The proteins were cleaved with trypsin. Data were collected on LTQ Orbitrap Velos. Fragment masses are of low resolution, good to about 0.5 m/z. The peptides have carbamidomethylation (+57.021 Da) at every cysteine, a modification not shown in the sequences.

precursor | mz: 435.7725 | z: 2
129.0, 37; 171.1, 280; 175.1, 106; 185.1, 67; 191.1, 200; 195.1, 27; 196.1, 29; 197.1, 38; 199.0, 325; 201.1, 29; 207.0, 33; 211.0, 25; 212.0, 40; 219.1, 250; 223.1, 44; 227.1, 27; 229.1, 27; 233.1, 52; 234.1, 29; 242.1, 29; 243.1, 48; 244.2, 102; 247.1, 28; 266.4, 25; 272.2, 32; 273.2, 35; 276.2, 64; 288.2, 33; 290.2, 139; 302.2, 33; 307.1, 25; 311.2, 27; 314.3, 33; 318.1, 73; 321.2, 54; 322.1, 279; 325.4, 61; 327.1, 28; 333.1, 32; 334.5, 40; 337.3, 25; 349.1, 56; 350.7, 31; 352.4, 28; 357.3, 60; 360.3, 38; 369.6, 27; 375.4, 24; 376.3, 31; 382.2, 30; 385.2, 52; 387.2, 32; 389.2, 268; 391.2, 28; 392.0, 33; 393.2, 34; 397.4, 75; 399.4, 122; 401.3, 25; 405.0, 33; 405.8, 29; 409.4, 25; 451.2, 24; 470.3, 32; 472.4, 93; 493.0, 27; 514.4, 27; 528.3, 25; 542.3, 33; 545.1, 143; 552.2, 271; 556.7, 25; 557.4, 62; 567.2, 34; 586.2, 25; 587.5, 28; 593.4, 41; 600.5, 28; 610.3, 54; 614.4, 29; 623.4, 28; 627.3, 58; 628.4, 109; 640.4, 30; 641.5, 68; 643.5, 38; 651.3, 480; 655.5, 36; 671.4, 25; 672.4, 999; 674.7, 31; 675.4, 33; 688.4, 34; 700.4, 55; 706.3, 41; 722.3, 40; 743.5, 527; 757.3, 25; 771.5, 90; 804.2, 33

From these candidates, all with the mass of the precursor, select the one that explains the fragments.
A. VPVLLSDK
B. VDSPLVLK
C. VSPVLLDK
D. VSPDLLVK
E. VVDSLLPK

Option E. Looking at matched b and y ions, we get 7 for A, 4 for B, 4 for C, 4 for D and 11 for E.

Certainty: 0.99
Identified fragments:
- 672.4: y6+
- 199.0: b2+
- 171.1: a2+
- 244.2: y2+
- 771.5: y7+
- 557.4: y5+
- 357.3: y3+
- 627.3: b6+
- 470.3: y4+
- 514.4: b5+
- 401.3: b4+